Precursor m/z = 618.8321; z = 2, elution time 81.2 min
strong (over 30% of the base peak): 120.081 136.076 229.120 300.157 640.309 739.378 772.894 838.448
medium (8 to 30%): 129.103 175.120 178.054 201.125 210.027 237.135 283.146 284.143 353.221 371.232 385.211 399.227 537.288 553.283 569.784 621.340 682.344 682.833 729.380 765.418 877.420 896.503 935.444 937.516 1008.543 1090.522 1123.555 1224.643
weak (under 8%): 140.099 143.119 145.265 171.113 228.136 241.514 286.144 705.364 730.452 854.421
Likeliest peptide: LDAVVVSTNYR (99%)
PTMs: none; Chemical formula: C54H89N15O18; Error: -1.1 ppm; Intensity explained: 54%; Bonds covered: 7 of 10; Measured neutral mass: 1235.650 Da
Explained peaks:
m/z 838.448: y7
m/z 739.378: y6
m/z 640.309: y5
m/z 300.157: b3
m/z 229.120: b2
m/z 136.076: imm(Y)
m/z 937.516: y8
m/z 399.227: b4
m/z 553.283: y4
m/z 371.232: a4
m/z 201.125: a2
m/z 175.120: y1
m/z 385.211: internal DAVV
m/z 286.144: internal DAV
m/z 143.119: internal AV-CO
m/z 171.113: internal AV

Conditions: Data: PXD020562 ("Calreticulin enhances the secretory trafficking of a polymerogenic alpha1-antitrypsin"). Material from Homo sapiens was analysed. Sample conditions: strain: Huh7.5; material: hepatoma cells; treatment: transfected with eYFP-ATZ; extract: GFP-Trap pull-down of eYFP-ATZ. The protease used was trypsin. Peptides were fragmented with HCD.